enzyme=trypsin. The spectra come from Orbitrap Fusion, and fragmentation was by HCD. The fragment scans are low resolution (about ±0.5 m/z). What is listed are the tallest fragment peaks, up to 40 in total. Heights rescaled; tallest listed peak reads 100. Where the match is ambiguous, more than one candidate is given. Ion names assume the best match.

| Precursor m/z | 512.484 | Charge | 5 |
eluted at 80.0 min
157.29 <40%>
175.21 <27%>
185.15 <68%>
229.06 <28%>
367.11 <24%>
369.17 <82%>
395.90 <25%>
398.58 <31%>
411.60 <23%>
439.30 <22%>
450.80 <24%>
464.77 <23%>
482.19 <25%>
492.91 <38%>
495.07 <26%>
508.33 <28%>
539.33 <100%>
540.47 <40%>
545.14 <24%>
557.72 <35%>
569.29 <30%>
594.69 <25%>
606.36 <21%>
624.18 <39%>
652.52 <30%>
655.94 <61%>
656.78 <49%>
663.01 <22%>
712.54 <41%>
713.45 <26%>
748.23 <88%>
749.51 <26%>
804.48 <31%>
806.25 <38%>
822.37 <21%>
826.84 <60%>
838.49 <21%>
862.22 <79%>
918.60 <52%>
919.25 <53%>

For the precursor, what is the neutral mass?
2557.384 Da, from (m/z − 1.00728) × 5.

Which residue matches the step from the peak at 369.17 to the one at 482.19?
Taking the difference yields 113.02, in agreement with leucine or isoleucine (L/I), residue mass 113.08.

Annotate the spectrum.
y1+ +R = 175.21, y3+ +GH = 369.17, y4+ +I = 482.19, y5+ +G = 539.33, y6+ +L = 652.52, y8+ +DA = 838.49, b2+ +LA = 185.15, b8++ = 450.80, b12++ = 663.01, b13++ +V = 712.54, b14++ +A = 748.23, b15++ +L = 804.48, b17++ +LD = 918.60, y5+ M+1 = 540.47

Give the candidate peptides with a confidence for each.
1. LAIC[Carbamidomethyl]TNKVESHAVALLDALGIGHR, 99%

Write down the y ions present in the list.
y1, y3, y4, y5, y6 and y8.

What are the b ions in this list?
b2, b8, b12, b13, b14, b15 and b17.